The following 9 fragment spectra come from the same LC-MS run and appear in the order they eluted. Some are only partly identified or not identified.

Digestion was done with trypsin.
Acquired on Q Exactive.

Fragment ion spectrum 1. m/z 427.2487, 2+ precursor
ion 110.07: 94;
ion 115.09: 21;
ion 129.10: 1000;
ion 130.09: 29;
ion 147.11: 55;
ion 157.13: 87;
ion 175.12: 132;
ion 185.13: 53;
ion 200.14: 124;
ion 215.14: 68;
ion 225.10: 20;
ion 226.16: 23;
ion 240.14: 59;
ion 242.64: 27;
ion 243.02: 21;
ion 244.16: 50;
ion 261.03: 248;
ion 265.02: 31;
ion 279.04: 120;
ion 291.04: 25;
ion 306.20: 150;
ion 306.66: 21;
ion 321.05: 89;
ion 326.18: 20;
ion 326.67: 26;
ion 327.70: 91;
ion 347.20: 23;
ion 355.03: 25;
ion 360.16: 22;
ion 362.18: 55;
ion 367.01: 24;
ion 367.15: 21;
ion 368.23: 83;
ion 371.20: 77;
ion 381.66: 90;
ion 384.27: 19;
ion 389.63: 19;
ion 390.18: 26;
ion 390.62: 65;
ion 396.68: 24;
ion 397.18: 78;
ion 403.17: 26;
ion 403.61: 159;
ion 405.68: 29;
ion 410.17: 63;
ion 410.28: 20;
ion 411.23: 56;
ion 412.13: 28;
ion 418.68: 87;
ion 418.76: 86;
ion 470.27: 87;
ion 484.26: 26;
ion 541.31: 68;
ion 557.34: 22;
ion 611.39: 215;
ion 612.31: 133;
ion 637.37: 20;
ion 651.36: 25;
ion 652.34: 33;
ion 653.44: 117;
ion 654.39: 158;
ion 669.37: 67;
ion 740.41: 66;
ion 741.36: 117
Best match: LAQAVHSK
Match confidence: 0.95
Other contenders: nothing close
Intensity explained: 35%
Matched peaks: y1-H2O at 129.10, imm. H at 110.07, a2 at 157.13, y4 at 470.27, y3 at 371.20, y5 at 541.31, y6 at 669.37, y7 at 740.41, y1 at 147.11, b2 at 185.13, y6-NH3 at 652.34, y1-NH3 at 130.09, y6-NH3^2 at 326.67, y6-H2O at 651.36, y6-H2O^2 at 326.18

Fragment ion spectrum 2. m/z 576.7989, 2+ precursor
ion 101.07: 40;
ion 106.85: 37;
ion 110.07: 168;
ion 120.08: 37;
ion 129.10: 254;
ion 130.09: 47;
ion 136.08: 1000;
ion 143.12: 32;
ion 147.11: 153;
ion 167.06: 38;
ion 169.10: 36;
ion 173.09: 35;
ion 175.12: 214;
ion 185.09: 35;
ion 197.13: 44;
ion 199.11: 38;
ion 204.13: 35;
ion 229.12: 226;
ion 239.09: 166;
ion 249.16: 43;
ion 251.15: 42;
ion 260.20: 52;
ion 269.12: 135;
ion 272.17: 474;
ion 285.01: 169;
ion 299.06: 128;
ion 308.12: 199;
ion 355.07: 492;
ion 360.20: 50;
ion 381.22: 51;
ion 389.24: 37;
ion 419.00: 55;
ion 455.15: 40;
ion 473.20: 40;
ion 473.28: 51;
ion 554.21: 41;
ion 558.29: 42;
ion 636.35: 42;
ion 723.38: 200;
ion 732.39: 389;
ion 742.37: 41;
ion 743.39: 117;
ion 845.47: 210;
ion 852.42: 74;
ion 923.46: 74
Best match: SGYLSQQEIK
Match confidence: 0.85
Other contenders: nothing close
Intensity explained: 41%
Matched peaks: imm. Y at 136.08, y6 at 732.39, y1-H2O at 129.10, y7 at 845.47, b3 at 308.12, y1 at 147.11, y2 at 260.20, y1-NH3 at 130.09, int SQQE at 473.20, imm. Q at 101.07, y3 at 389.24

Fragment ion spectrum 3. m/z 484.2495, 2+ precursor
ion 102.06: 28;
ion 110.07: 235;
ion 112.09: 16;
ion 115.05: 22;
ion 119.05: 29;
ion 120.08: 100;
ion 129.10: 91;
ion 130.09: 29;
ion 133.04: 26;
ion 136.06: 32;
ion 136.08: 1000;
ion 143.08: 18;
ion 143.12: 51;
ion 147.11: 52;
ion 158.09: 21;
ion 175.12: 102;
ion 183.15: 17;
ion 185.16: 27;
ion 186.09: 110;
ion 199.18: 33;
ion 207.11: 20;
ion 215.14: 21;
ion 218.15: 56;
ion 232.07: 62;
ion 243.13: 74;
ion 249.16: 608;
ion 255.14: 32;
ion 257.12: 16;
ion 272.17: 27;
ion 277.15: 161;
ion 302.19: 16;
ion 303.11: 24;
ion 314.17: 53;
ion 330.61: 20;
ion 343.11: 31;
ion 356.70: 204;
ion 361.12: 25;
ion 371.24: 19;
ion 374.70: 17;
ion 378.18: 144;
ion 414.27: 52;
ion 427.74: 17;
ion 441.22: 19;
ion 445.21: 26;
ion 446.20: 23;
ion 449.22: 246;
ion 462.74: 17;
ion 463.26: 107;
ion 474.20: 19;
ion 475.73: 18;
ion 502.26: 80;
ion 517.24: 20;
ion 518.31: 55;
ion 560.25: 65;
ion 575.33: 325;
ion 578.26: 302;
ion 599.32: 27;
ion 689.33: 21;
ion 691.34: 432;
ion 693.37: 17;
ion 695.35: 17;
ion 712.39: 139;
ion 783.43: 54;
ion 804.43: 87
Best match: not identified

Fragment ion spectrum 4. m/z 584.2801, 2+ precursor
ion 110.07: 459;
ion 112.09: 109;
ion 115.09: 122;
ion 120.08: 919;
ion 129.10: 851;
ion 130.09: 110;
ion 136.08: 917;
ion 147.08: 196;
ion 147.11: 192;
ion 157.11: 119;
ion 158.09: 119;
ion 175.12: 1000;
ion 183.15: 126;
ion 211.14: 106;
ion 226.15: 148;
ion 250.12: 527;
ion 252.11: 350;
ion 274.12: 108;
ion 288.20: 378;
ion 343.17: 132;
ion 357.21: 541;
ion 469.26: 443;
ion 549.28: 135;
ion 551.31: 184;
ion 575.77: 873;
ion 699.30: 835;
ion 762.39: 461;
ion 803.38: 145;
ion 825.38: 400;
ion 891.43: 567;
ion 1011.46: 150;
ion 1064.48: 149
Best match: RGEPSGDFFR
Match confidence: 0.70
Other contenders: nothing close
Matched peaks: y1 at 175.12, imm. F at 120.08, p-NH3^2 at 575.77, b7 at 699.30, y3 at 469.26, y7 at 825.38, y9 at 1011.46, b3 at 343.17, y1-NH3 at 158.09, y1-H2O at 157.11, imm. R-NH3 at 112.09

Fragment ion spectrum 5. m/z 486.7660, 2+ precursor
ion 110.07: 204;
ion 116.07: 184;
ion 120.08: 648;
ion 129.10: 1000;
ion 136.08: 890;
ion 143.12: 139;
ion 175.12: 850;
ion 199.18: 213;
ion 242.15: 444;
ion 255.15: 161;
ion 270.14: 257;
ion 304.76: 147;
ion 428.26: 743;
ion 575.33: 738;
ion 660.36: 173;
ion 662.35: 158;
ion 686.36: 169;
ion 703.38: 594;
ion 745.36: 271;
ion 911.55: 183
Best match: none found

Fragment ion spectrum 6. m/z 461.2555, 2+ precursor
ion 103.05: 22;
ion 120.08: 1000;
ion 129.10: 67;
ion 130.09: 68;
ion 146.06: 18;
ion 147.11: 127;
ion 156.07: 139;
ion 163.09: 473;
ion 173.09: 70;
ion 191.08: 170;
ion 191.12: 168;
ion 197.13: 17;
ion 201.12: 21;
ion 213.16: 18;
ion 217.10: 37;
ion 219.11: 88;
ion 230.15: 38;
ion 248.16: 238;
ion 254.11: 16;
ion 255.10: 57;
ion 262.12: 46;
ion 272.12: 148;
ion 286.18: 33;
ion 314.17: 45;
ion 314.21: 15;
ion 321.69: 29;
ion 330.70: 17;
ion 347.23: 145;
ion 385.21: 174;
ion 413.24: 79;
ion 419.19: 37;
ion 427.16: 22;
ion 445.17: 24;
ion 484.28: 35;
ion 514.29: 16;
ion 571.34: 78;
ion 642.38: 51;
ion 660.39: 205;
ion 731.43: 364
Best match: unknown

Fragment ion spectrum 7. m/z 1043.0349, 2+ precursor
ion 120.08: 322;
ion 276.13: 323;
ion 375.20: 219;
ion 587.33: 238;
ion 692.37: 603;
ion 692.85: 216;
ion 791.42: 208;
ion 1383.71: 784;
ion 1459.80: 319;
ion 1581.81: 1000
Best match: AGFVEPTPIQSQGWPMALR
Match confidence: 0.90
Other contenders: nothing close
Intensity explained: 87%
Matched peaks: y14 at 1581.81, y12 at 1383.71, y12^2 at 692.37, b3 at 276.13, imm. F at 120.08, y5 at 587.33, b4 at 375.20, y14^2 at 791.42

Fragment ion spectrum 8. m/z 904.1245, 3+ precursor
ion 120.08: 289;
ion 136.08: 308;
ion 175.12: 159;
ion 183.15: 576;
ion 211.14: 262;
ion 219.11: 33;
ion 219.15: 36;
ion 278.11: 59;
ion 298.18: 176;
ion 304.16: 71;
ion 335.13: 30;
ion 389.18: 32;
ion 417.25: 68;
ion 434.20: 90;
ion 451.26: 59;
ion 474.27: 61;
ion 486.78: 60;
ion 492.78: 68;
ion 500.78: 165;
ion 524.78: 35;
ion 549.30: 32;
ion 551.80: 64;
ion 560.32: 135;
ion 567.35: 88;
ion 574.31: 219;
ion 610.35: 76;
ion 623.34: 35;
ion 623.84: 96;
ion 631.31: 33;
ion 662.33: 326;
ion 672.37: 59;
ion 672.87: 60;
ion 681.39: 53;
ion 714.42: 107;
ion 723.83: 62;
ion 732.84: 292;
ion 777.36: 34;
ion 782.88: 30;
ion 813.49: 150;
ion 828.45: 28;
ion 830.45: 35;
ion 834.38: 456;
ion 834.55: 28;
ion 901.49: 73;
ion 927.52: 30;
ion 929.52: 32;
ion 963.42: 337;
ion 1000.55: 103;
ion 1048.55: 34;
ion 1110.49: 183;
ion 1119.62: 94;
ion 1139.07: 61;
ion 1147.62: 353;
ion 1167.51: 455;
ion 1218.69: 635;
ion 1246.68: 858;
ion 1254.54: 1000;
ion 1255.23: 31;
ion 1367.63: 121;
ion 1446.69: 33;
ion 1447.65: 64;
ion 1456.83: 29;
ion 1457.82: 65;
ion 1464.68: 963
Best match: none found

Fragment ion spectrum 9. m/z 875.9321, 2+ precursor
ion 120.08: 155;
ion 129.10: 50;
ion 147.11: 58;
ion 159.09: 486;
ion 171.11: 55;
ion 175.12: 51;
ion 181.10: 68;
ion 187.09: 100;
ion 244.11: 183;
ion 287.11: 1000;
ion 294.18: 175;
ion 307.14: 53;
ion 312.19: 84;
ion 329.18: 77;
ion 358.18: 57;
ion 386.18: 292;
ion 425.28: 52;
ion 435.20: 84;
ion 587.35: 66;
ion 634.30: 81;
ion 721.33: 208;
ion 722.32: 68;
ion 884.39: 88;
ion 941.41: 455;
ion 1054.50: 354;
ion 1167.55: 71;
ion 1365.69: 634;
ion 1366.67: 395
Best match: no peptide assigned